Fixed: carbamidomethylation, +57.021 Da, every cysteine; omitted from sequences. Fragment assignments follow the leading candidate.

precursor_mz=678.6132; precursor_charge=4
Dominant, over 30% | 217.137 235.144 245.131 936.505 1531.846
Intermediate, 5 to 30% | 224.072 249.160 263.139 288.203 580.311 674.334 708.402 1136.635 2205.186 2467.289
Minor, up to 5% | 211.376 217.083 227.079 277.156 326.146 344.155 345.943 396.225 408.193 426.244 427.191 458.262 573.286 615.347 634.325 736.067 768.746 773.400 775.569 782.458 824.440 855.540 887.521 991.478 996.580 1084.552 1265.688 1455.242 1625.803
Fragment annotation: y2 (288.203), y4 (580.311), y5 (708.402), y7 (936.505), y9 (1136.635), y13 (1531.846), y19 (2205.186), y20^3 (768.746), y21 (2467.289), b2 (245.131), b3 (408.193), a2 (217.137), int TD (217.083), int YV-CO (235.144), int LY-CO (249.160), int YV (263.139), int LY (277.156), int PGLQ (396.225), int SEKL (458.262)
Best hit: MLYVTDSEKLPGLQSILDKYEIR (confidence 0.90)
Mods: none
Molecular formula: C122H199N29O38S
Precursor error: -0.5 ppm
Explained intensity: 84%
Protein: Phosphoribosylformylglycinamidine synthase subunit PurL (purL, A0A060HNR8)
Taxon: Nitrososphaera viennensis
Observed mass: 2710.424 Da

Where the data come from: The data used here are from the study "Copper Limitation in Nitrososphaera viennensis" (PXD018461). Sample organism: Nitrososphaera viennensis EN76. The study examines how the soil ammonia-oxidizing archaeon Nitrososphaera viennensis responds to copper limitation induced by the chelator TETA. Transcriptomics compared copper-limited and copper-replete cultures. Proteomics covered only two copper-limited cultures harvested on day 13, with no control proteomes. Experimental condition: strain: EN76; material: cells; treatment: copper limitation (TETA chelator); time: 13 days; extract: TRIzol protein extract. The peptides result from digestion with trypsin. The mass spectrometer used for acquisition was Q Exactive Plus. The software merged each recognised isotope cluster into one peak at charge 1.